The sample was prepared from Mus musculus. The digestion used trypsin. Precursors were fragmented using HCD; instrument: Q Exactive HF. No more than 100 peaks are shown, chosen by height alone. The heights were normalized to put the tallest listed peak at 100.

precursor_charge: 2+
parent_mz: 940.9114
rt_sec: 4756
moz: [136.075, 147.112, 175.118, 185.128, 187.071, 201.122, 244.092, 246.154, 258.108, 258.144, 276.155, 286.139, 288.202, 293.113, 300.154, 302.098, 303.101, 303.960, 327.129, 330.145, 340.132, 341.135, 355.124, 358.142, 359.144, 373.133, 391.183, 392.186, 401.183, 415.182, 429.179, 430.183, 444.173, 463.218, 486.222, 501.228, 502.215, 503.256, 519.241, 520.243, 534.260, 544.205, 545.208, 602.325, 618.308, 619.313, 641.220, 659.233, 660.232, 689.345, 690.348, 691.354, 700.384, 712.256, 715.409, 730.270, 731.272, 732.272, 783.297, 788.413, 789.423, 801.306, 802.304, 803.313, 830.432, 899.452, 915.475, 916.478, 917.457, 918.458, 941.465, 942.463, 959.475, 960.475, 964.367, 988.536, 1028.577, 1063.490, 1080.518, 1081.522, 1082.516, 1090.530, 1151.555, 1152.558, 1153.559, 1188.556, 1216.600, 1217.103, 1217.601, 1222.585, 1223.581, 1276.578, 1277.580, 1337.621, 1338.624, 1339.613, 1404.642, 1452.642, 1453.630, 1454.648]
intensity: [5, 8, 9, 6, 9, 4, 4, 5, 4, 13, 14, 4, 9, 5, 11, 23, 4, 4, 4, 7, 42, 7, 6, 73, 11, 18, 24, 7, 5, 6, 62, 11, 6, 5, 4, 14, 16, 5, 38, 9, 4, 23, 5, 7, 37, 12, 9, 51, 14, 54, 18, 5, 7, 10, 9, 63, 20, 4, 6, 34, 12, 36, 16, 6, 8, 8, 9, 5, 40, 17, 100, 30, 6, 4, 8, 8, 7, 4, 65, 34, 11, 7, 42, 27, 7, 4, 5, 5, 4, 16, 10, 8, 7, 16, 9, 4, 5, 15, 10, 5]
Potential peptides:
1. C[+39.9949]TLADDAAYEVAVQDEK, medium, 70%
2. anything else, very low, 30%
Measured neutral mass: 1879.808 Da
Assignments:
b3	358.142
y9	1080.518
b7	730.270
b4	429.179
y6	689.345
b6	659.233
y10	1151.555
b3-H2O	340.132
y8	917.457
y4	519.241
y5	618.308
b8	801.306
y9 isotope	1081.522
y7	788.413
y10 isotope	1152.558
y3	391.183
b5	544.205
int(ADD)	302.098
b7 isotope	731.272
y6 isotope	690.348
int(QDE)	373.133
y8 isotope	918.458
y12	1337.621
y4-NH3	502.215
y11	1222.585
b8 isotope	802.304
y13	1452.642
y2	276.155
y4-H2O	501.228
b6 isotope	660.232
y2-H2O	258.144
y5 isotope	619.313
y7 isotope	789.423
b3 isotope	359.144
b4 isotope	430.183
int(LAD)	300.154
y9 2nd isotope	1082.516
y11 isotope	1223.581
b7-H2O	712.256
y12 isotope	1338.624
y4 isotope	520.243
int(AD)	187.071
b6-H2O	641.220
y8-H2O	899.452
b9	964.367
y1	147.112
a3	330.145
y10 2nd isotope	1153.559
y3 isotope	392.186
b3-H2O isotope	341.135
b8-H2O	783.297
int(QDE-H2O)	355.124
int(LADD)	415.182
b8 2nd isotope	803.313
int(LA)	185.128
Y immonium	136.075
b5 isotope	545.208
int(AYEV)	463.218
a4	401.183
y6 2nd isotope	691.354
int(YE)	293.113
int(DAA)	258.108
b7 2nd isotope	732.272
int(QD)	244.092
int(ADD) isotope	303.101
y9-NH3	1063.490